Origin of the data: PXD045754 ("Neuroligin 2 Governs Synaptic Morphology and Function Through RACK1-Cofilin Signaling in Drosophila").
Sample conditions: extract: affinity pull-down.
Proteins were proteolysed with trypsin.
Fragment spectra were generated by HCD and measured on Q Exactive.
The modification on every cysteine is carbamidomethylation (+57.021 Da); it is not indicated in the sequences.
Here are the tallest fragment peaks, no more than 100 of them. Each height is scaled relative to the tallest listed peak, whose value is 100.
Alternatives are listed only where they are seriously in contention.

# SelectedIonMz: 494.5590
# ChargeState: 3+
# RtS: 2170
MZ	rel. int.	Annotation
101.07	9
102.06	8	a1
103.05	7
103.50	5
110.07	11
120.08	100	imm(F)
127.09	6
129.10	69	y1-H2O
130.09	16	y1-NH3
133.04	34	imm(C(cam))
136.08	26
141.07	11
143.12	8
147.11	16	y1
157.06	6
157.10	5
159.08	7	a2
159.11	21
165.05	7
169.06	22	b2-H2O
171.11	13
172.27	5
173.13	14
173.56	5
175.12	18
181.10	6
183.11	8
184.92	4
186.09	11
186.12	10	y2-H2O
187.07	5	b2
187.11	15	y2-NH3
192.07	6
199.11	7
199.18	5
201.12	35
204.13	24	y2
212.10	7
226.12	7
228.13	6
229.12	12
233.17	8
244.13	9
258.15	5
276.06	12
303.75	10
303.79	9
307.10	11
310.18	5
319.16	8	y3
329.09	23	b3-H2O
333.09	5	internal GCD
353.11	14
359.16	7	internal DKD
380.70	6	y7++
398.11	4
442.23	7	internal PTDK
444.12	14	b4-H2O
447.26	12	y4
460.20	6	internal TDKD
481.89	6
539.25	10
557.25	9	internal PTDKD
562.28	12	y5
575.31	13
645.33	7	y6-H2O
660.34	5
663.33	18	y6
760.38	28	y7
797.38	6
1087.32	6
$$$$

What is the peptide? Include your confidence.
EGCDLFPTDKDGK, 99%

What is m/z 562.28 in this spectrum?
Assignment for m/z 562.28: y5, i.e. the last 5 residues (DKDGK), charge 1+.

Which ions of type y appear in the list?
y1, y2, y3, y4, y5, y6 and y7.